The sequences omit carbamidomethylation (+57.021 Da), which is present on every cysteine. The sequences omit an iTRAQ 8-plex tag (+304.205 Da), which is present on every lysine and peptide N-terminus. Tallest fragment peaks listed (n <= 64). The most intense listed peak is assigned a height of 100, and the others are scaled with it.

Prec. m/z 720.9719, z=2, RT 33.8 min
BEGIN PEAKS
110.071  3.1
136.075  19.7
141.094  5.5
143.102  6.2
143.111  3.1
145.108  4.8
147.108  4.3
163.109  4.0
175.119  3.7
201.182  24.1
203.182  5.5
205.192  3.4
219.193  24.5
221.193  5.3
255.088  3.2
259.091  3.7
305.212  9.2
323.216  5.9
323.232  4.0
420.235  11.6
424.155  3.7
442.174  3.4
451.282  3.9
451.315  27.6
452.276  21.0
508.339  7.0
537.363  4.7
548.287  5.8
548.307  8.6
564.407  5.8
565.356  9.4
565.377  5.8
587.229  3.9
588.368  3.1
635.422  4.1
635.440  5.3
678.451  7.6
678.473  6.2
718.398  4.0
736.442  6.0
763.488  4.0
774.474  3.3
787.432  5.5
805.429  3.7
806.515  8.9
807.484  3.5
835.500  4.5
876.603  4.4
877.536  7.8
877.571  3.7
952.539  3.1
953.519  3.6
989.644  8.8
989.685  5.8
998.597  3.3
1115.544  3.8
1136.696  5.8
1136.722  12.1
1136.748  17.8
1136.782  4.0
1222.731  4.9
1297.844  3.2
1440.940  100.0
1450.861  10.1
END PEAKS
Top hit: FLLQAIK [confident]
Modified residues: only the fixed ones
Calculated monoisotopic mass: 1439.9325 Da
Bonds covered: 6 of 6
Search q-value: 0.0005
Fragment ions: p 1440.940, y1 451.315, b1 452.276, b2 565.356, cleaved tag 305.212, b4 806.515, b5 877.536, b3 678.451, y6 989.685, y2 564.407, y3 635.440, a2 537.363, y4 763.488

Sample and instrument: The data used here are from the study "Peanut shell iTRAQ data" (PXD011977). Source organism: Arachis hypogaea. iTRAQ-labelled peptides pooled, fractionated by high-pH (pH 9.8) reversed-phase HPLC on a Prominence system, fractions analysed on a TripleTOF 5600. Proteolysis: trypsin. Spectra were acquired on TripleTOF 5600.